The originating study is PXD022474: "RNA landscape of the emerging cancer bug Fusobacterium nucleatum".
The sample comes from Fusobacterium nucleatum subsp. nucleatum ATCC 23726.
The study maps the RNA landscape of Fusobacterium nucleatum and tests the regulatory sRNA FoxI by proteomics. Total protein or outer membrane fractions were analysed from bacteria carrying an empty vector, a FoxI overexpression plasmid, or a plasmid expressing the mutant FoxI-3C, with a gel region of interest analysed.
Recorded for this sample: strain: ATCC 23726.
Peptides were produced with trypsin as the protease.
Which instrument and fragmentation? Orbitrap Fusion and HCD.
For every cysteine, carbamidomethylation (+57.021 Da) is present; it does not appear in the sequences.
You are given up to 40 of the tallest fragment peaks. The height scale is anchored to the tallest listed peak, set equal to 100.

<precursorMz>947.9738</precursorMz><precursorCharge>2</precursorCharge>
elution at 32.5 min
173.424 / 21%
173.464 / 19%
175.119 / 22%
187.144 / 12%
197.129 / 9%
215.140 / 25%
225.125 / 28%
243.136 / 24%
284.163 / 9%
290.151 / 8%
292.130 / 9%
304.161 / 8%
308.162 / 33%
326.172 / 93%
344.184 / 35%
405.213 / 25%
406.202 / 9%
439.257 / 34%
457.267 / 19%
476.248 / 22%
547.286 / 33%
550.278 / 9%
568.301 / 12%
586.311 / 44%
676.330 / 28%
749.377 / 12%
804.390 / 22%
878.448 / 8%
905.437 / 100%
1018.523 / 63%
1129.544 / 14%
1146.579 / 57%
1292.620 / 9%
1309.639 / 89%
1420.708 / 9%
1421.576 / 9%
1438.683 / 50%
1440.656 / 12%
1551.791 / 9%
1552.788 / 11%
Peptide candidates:
1) (ac)-LSTLEYQITQEAATER: 90%
Modified residues: acetylation on the N-terminus | Chemical formula: C81H131N21O31 | Matched intensity: 85% | Bond coverage: 14 of 15 | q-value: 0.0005 | Source protein: Multifunctional fusion protein (msrB, D5RDT2) | Measured neutral mass: 1893.933 Da | Residues whose order the peaks leave open: L1-S2
Ion assignments:
- 175.119: y1 +R
- 304.161: y2 +E
- 405.213: y3 +T
- 476.248: y4 +A
- 547.286: y5 +A
- 676.330: y6 +E
- 804.390: y7 +Q
- 905.437: y8 +T
- 1018.523: y9 +I
- 1146.579: y10 +Q
- 1309.639: y11 +Y
- 1438.683: y12 +E
- 1551.791: y13 +L
- 243.136: b2 +(ac)-LS
- 344.184: b3 +T
- 457.267: b4 +L
- 586.311: b5 +E
- 749.377: b6 +Y
- 1129.544: y10-NH3
- 1292.620: y11-NH3
- 225.125: b2-H2O
- 326.172: b3-H2O
- 439.257: b4-H2O
- 568.301: b5-H2O
- 215.140: a2
- 292.130: internal-YQ
- 406.202: internal-LEY
- 1552.788: y13 M+1